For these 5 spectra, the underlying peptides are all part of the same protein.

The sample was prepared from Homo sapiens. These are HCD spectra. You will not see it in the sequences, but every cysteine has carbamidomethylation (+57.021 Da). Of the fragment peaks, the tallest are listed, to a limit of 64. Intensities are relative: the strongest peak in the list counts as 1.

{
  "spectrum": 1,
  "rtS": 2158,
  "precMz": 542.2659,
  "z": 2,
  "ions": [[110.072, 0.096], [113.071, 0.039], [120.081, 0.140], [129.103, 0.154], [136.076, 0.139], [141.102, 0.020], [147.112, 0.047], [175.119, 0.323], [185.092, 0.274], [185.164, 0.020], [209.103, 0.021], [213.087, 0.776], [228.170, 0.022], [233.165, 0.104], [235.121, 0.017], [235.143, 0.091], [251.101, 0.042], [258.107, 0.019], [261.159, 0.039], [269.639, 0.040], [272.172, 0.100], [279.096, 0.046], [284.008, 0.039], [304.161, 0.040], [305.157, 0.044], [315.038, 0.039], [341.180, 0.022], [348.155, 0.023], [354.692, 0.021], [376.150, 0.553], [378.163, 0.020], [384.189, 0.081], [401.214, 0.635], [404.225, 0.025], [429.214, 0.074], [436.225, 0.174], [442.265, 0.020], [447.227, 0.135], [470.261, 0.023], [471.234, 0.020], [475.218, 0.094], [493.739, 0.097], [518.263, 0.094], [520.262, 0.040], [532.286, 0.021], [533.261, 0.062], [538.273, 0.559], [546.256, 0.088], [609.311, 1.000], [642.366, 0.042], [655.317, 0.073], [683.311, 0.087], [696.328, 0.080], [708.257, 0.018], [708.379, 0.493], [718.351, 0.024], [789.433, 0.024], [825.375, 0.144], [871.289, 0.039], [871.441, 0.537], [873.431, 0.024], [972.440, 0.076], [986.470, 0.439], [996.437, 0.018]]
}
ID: PDYVAHPER
Conf.: almost certain
Fragment ions:
175.12	y1 +R
304.16	y2 +E
401.21	y3 +P
538.27	y4 +H
269.64	y4²⁺
609.31	y5 +A
305.16	y5²⁺
708.38	y6 +V
354.69	y6²⁺
871.44	y7 +Y
436.23	y7²⁺
986.47	y8 +D
493.74	y8²⁺
213.09	b2 +PD
376.15	b3 +Y
475.22	b4 +V
546.26	b5 +A
683.31	b6 +H
384.19	y3-NH3
520.26	y4-H2O
185.09	a2
348.16	a3
447.23	a4
518.26	a5
655.32	a6
533.26	precursor-H2O²⁺
209.10	internal-AH
235.12	internal-HP
251.10	internal-DY-CO
279.10	internal-DY
378.16	internal-DYV
471.23	internal-YVAH
110.07	Imm-H
136.08	Imm-Y

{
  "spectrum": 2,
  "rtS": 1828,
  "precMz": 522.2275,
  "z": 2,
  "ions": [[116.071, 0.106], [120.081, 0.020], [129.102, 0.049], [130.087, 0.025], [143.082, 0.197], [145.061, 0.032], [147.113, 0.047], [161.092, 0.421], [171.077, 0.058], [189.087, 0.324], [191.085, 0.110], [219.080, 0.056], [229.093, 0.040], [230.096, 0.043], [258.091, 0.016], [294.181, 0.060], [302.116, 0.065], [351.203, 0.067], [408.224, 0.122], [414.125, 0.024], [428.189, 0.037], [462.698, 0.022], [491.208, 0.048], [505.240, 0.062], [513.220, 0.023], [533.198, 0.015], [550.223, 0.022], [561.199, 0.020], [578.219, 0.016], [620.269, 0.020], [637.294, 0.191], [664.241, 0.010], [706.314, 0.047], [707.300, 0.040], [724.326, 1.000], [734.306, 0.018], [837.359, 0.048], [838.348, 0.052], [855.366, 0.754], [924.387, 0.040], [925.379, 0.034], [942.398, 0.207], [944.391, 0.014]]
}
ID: TSMSDNGGFK
Conf.: almost certain
Fragment ions:
147.11	y1 +K
294.18	y2 +F
351.20	y3 +G
408.22	y4 +G
637.29	y6 +DN
724.33	y7 +S
855.37	y8 +M
428.19	y8²⁺
942.40	y9 +S
189.09	b2 +TS
129.10	y1-H2O
130.09	y1-NH3
505.24	y5-NH3
620.27	y6-NH3
706.31	y7-H2O
707.30	y7-NH3
837.36	y8-H2O
838.35	y8-NH3
924.39	y9-H2O
925.38	y9-NH3
462.70	y9-H2O²⁺
171.08	b2-H2O
302.12	b3-H2O
161.09	a2
513.22	precursor-H2O²⁺
191.09	internal-SM-CO
219.08	internal-SM
229.09	internal-NGG
120.08	Imm-F

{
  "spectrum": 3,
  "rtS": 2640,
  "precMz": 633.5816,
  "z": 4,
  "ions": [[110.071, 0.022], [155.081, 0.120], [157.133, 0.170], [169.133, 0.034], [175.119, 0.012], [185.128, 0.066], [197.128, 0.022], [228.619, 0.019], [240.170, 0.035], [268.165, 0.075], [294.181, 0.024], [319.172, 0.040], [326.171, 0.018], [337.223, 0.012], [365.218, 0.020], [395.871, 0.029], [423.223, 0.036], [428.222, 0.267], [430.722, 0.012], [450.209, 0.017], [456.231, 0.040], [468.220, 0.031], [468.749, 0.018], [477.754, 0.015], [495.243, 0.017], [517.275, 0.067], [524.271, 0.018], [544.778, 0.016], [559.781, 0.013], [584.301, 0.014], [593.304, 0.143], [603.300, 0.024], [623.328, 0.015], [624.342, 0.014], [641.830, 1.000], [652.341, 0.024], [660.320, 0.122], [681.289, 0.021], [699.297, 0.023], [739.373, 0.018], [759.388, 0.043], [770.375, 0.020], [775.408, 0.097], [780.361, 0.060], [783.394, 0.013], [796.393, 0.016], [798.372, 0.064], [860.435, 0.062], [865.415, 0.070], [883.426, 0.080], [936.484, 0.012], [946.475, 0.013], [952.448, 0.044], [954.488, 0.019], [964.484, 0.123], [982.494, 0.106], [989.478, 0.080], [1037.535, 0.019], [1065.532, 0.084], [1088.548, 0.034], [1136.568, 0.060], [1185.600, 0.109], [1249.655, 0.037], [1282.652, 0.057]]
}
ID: ALSGSVHSGSVPGLPPVETVGFHGSR
Conf.: almost certain
Fragment ions:
175.12	y1 +R
319.17	y3 +GS
456.23	y4 +H
228.62	y4²⁺
603.30	y5 +F
660.32	y6 +G
759.39	y7 +V
860.44	y8 +T
430.72	y8²⁺
989.48	y9 +E
495.24	y9²⁺
1088.55	y10 +V
544.78	y10²⁺
1185.60	y11 +P
593.30	y11²⁺
395.87	y11³⁺
1282.65	y12 +P
641.83	y12²⁺
428.22	y12³⁺
775.41	y15²⁺ +PGL
517.28	y15³⁺
185.13	b2 +AL
652.34	b7
739.37	b8 +S
796.39	b9 +G
883.43	b10 +S
982.49	b11 +V
1136.57	b13 +PG
1249.66	b14 +L
584.30	y11-H2O²⁺
865.42	b10-H2O
964.48	b11-H2O
559.78	b13-H2O²⁺
157.13	a2
624.34	a7
155.08	internal-PG
169.13	internal-VP-CO
197.13	internal-VP
268.17	internal-PGL
294.18	internal-PPV
326.17	internal-PVE
365.22	internal-PGLP
423.22	internal-PPVE
524.27	internal-PPVET
110.07	Imm-H

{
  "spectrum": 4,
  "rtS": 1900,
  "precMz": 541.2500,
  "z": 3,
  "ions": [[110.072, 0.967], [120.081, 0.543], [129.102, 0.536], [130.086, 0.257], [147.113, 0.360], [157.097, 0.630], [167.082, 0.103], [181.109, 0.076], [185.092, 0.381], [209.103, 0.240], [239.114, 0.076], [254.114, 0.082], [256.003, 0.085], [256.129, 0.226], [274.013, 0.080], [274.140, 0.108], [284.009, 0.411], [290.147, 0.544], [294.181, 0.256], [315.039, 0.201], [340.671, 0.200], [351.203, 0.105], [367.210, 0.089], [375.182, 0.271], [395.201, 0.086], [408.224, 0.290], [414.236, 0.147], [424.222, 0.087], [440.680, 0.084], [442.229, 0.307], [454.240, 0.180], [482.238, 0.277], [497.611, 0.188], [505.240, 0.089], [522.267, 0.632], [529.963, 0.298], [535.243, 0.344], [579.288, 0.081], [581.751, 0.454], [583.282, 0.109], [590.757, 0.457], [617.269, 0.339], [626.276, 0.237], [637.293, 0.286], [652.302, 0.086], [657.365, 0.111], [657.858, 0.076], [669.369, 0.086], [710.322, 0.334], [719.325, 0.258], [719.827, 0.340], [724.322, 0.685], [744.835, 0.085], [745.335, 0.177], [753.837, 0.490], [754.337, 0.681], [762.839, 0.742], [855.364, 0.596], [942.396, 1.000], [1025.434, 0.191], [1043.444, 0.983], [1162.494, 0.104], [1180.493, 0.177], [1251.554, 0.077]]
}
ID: PSSVAHTSMSDNGGFK
Conf.: almost certain
Fragment ions:
147.11	y1 +K
294.18	y2 +F
351.20	y3 +G
408.22	y4 +G
522.27	y5 +N
637.29	y6 +D
724.32	y7 +S
855.36	y8 +M
942.40	y9 +S
1043.44	y10 +T
1180.49	y11 +H
590.76	y11²⁺
1251.55	y12 +A
626.28	y12²⁺
719.33	y14²⁺ +SV
762.84	y15²⁺ +S
185.09	b2 +PS
442.23	b5 +SVA
579.29	b6 +H
290.15	b6²⁺
340.67	b7²⁺ +T
129.10	y1-H2O
130.09	y1-NH3
505.24	y5-NH3
1025.43	y10-H2O
1162.49	y11-H2O
581.75	y11-H2O²⁺
617.27	y12-H2O²⁺
710.32	y14-H2O²⁺
753.84	y15-H2O²⁺
167.08	b2-H2O
254.11	b3-H2O
424.22	b5-H2O
375.18	b8-H2O²⁺
157.10	a2
414.24	a5
535.24	precursor-H2O³⁺
181.11	internal-AH-CO
209.10	internal-AH
239.11	internal-HT
256.13	internal-SSV-H2O
274.14	internal-SSV
395.20	internal-SVAH
110.07	Imm-H
120.08	Imm-F
719.83	y14²⁺+i
754.34	y15-H2O²⁺+i

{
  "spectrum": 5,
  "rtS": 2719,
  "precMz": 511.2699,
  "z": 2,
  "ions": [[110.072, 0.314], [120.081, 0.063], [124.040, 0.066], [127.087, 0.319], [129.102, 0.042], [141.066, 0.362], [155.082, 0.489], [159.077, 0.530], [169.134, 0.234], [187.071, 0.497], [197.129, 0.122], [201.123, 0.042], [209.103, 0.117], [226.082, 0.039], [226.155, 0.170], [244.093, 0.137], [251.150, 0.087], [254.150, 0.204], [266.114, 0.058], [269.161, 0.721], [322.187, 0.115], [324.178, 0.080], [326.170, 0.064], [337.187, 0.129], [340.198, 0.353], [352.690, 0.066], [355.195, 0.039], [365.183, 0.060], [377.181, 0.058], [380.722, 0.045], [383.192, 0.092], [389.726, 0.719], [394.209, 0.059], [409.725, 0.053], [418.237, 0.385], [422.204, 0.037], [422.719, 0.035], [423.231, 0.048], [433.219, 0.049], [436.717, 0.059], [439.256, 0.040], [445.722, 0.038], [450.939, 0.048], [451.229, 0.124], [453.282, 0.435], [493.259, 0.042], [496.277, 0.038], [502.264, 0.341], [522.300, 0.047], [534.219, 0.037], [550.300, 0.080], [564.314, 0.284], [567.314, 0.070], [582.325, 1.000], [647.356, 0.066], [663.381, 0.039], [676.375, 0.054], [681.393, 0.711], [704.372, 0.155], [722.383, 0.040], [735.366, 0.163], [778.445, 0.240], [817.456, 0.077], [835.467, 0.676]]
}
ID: GEGPVELAHL
Conf.: almost certain
Fragment ions:
269.16	y2 +HL
340.20	y3 +A
453.28	y4 +L
582.33	y5 +E
681.39	y6 +V
778.45	y7 +P
389.73	y7²⁺
835.47	y8 +G
418.24	y8²⁺
187.07	b2 +GE
244.09	b3 +G
445.72	b9²⁺
251.15	y2-H2O
322.19	y3-H2O
564.31	y5-H2O
663.38	y6-H2O
380.72	y7-H2O²⁺
817.46	y8-H2O
226.08	b3-H2O
422.20	b5-H2O
735.37	b8-H2O
436.72	b9-H2O²⁺
159.08	a2
502.26	precursor-H2O²⁺
127.09	internal-GP-CO
155.08	internal-GP
169.13	internal-PV-CO
197.13	internal-PV
209.10	internal-AH
254.15	internal-GPV
326.17	internal-PVE
383.19	internal-EGPV
439.26	internal-PVEL
451.23	internal-ELAH
647.36	internal-PVELAH
110.07	Imm-H

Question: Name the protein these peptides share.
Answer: U5 small nuclear ribonucleoprotein TSSC4 (TSSC4, Q9Y5U2).

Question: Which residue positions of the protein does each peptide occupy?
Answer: PSSVAHTSMSDNGGFK (108-123), TSMSDNGGFK (114-123), PDYVAHPER (153-161), GEGPVELAHL (251-260), ALSGSVHSGSVPGLPPVETVGFHGSR (283-308).

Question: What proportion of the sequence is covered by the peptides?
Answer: The peptides cover 61 of the 329 residues, i.e. 19%.